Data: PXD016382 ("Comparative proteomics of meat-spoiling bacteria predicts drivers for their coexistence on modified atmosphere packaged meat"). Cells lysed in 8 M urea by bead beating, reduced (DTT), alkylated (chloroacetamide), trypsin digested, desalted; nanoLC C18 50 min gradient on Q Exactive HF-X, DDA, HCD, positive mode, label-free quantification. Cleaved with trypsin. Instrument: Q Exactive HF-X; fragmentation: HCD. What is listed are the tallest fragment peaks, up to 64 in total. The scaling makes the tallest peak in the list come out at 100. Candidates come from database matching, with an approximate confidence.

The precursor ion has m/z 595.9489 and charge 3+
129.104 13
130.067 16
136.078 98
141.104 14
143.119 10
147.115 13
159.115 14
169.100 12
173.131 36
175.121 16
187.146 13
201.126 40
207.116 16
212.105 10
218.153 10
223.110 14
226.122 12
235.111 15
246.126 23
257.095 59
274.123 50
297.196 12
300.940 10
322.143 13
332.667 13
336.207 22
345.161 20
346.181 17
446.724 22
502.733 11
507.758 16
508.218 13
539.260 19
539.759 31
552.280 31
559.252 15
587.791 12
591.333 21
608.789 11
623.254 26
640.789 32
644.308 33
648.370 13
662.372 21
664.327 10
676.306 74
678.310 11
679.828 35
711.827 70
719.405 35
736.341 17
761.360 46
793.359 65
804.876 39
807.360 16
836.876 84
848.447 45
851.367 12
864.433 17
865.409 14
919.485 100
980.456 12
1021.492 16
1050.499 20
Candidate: ISYAASDADLDEGM[Oxidation]RR
Match probability: 99%
Other contenders: nothing close
PTMs: oxidation on M14; Monoisotopic mass: 1784.7999 Da; Share of listed intensity explained: 48%; Bond coverage: 9 of 15; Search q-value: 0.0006; Neutral mass: 1784.825 Da; Order not shown by the fragments: S6-D7, A8-D9, L10-D11, E12-R15
Matched peaks:
  175.121 y1
  664.327 y5
  332.667 y5 2+
  446.724 y7 2+
  539.759 y9 2+
  640.789 y11 2+
  676.306 y12 2+
  711.827 y13 2+
  793.359 y14 2+
  836.876 y15 2+
  201.126 b2
  507.758 y9-CH4SO 2+
  608.789 y11-CH4SO 2+
  644.308 y12-CH4SO 2+
  679.828 y13-CH4SO 2+
  804.876 y15-CH4SO 2+
  346.181 b3-H2O
  761.360 b8-H2O
  173.131 a2
  322.143 int(SYA)
  136.078 Y immonium